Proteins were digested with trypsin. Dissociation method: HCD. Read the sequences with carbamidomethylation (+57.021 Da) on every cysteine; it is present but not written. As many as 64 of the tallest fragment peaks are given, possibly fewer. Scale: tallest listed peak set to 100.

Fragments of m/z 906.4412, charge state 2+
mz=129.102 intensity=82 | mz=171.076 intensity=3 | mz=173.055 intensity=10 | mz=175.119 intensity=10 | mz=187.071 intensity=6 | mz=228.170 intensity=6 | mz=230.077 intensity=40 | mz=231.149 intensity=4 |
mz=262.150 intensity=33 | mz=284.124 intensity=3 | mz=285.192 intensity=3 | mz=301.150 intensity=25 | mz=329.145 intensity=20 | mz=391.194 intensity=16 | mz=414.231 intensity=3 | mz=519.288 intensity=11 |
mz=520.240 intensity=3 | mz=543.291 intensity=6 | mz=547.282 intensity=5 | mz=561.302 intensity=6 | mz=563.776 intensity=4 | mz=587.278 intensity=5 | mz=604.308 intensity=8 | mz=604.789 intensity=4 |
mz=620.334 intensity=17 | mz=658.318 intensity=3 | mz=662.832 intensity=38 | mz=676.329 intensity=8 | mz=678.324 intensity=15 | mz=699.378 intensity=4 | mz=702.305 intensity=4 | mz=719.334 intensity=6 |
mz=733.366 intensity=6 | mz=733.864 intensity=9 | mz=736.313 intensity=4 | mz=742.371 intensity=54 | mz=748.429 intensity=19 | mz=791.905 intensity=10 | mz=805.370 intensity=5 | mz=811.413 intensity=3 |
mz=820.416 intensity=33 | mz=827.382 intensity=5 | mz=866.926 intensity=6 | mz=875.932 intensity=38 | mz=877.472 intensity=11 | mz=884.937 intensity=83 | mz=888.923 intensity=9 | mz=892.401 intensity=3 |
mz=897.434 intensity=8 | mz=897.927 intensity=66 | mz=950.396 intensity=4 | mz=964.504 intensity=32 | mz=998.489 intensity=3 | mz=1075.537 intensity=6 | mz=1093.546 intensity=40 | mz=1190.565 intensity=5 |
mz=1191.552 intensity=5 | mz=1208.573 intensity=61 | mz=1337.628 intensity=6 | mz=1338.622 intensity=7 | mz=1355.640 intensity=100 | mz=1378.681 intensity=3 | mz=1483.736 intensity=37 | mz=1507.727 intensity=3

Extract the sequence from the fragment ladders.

At charge 2+, a precursor m/z of 906.4412 gives a neutral mass of 1810.868 Da.

y-ion series, C-terminus onward, starting at 19.018 (water plus a proton):
y1 175.119: +156.101 = R
y2 262.150: +87.031 = S
y3 391.194: +129.044 = E
y4 519.288: +128.094 = K
y5 620.334: +101.046 = T
y6 748.429: +128.095 = K
y7 877.472: +129.043 = E
y8 964.504: +87.032 = S
y9 1093.546: +129.042 = E
y10 1208.573: +115.027 = D
y11 1355.640: +147.067 = F
y12 1483.736: +128.096 = K
Last y -> MH+ (whole peptide): 328.14 = unidentified residues

Starting from a proton (1.007), the b series reads from the N-terminus:
b ion 173.055: +172.048 = a mass that would fit D + G
b ion 230.077: +57.022 = G
b ion 329.145: +99.068 = V
b ion 604.308: +275.163 = a mass that would fit F + K
b ion 719.334: +115.026 = D

Together the steps give {172.048}GVKFDESEKTKESR, with each open stretch written as its mass.

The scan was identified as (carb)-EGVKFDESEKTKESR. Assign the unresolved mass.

172.048: (carb)-E, 172.048 by calculation
The peptide's calculated mass is 1810.870 Da.

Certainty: 99%
Labelled peaks: b1 at 173.055; y1 at 175.119; int. VK at 228.170; b2 at 230.077; y2 at 262.150; int. GVK at 285.192; a3 at 301.150; b3 at 329.145; y3 at 391.194; y4 at 519.288; int. KFDE at 520.240; y9^2 at 547.282; b5-NH3 at 587.278; b5 at 604.308; y10^2 at 604.789; y5 at 620.334; y11^2 at 678.324; b6-NH3 at 702.305; b6 at 719.334; y12-H2O^2 at 733.366; y12-NH3^2 at 733.864; y12^2 at 742.371; y6 at 748.429; y13^2 at 791.905; y14-H2O^2 at 811.413; y14^2 at 820.416; y7 at 877.472; parent-H2O^2 at 897.434; parent-NH3^2 at 897.927; y8 at 964.504; y9-H2O at 1075.537; y9 at 1093.546; y10-H2O at 1190.565; y10-NH3 at 1191.552; y10 at 1208.573; y11-H2O at 1337.628; y11-NH3 at 1338.622; y11 at 1355.640; y12 at 1483.736